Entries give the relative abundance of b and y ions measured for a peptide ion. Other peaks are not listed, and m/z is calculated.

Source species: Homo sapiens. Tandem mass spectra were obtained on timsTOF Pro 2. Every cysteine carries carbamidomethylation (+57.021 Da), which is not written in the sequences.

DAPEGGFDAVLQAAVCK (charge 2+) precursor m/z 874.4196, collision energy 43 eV
284.124 879 b3
406.212 999 y3
470.188 711 b5
477.249 837 y4
527.210 345 b6
548.286 584 y5
674.278 633 b7
676.345 929 y6
789.429 225 y7
860.342 697 b9
888.497 725 y8
959.411 295 b10
959.534 556 y9
1072.495 921 b11
1074.561 485 y10
1278.651 324 y12
1464.715 352 y14

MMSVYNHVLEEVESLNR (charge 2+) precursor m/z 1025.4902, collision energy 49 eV
263.088 999 b2
289.162 656 y2
350.120 882 b3
449.189 561 b4
489.278 255 y4
717.389 598 y6
726.295 635 b6
846.432 729 y7
863.354 387 b7
962.422 685 b8
1088.558 416 y9
1187.627 153 y10
1324.686 860 y11
1438.729 452 y12

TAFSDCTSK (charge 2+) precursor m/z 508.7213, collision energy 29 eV
335.193 810 y3
495.223 936 y4
610.250 904 y5
697.282 928 y6
844.351 999 y7
915.388 574 y8

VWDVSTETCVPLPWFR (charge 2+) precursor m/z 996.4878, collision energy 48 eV
286.155 732 b2
401.182 826 b3
500.250 353 b4
508.267 606 y3
587.282 252 b5
605.319 999 y4
688.330 541 b6
718.404 296 y5
815.456 530 y6
817.373 310 b7
914.525 216 y7
918.420 494 b8
1074.555 339 y8
1078.451 270 b9
1175.603 252 y9
1177.519 426 b10
1304.646 234 y10
1405.693 224 y11
1492.725 335 y12
1591.794 155 y13

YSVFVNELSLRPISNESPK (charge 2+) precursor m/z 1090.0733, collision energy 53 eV
497.239 810 b4
661.315 784 y6
710.351 964 b6
839.393 77 b7
871.452 999 y8
1340.753 964 y12

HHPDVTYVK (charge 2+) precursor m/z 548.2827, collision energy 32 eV
275.125 258 b2
586.273 271 b5
609.361 237 y5
687.321 216 b6
821.440 999 y7
850.384 287 b7
949.453 266 b8

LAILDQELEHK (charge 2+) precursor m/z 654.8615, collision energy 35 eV
284.172 274 y2
298.213 512 b3
413.214 160 y3
526.298 418 y4
526.324 334 b5
655.341 138 y5
783.400 304 y6
783.425 325 b7
898.427 969 y7
1011.511 999 y8
1025.551 211 b9
1124.595 135 y9
1195.632 105 y10

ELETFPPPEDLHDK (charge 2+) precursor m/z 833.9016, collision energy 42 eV
372.177 310 b3
399.199 999 y3
473.224 462 b4
620.293 636 b5
717.345 447 b6
853.405 643 y7
950.458 477 y8
1047.510 666 y9
1295.627 257 y11

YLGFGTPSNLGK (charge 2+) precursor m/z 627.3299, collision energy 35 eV
277.155 310 b2
334.176 439 b3
431.261 297 y4
481.245 237 b4
518.293 392 y5
538.266 280 b5
615.346 999 y6
639.314 221 b6
716.394 488 y7
773.415 781 y8
920.484 587 y9
977.505 930 y10
1050.526 280 b10
1090.589 231 y11

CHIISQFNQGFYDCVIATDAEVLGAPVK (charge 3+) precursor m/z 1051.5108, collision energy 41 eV
343.234 813 y3
411.181 653 b3
414.271 573 y4
471.293 599 y5
524.265 599 b4
564.766 726 b9 2+
584.377 613 y6
593.277 966 b10 2+
683.445 67 y7
739.356 140 b6
748.343 539 b12 2+
771.913 626 y15 2+
805.856 400 b13 2+
812.488 766 y8
829.427 380 y16 2+
883.525 753 y9
885.872 653 b14 2+
886.424 493 b7
935.406 999 b15 2+
991.948 826 b16 2+
998.552 613 y10
1000.467 519 b8
1027.467 659 b17 2+
1077.990 893 b18 2+
1099.599 846 y11
1128.526 493 b9
1135.504 526 b19 2+
1170.636 972 y12
1185.547 513 b10
1207.589 859 y22 2+
1283.721 440 y13
1332.615 273 b11
1370.131 559 b24 2+
1405.649 480 b25 2+
1542.820 446 y15

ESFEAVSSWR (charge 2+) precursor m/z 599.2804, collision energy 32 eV
364.150 327 b3
448.230 556 y3
535.262 999 y4
564.230 439 b5
634.331 551 y5
705.368 950 y6
834.410 667 y7
981.479 345 y8
1068.511 314 y9